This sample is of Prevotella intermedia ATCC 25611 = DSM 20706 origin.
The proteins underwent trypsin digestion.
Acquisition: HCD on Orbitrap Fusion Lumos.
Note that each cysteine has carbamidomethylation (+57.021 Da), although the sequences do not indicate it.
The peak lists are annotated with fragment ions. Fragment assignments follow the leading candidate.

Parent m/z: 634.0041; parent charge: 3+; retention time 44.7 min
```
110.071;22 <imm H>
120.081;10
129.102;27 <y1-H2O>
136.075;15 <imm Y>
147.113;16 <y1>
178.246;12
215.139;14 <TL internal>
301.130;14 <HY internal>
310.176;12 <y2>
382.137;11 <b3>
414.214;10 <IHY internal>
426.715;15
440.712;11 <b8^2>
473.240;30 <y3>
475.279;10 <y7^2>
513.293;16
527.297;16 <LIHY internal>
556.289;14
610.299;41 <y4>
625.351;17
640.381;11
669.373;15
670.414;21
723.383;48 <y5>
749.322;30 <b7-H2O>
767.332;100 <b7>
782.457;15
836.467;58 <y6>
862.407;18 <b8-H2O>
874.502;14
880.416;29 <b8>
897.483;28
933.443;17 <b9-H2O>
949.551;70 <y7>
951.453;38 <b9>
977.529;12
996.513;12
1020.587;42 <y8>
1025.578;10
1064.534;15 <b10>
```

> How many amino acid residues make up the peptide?
The peptide is 16 residues long.

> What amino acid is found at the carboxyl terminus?
Residue: lysine (K).

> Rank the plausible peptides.
EDHTLGNIALLIHYYK
Probability correct: 99%
Apparently also in the isolation window: EIKDIIAYFR (2+), giving y4 556.289, y5 669.373, y6 782.457, y7 897.483, y8 1025.578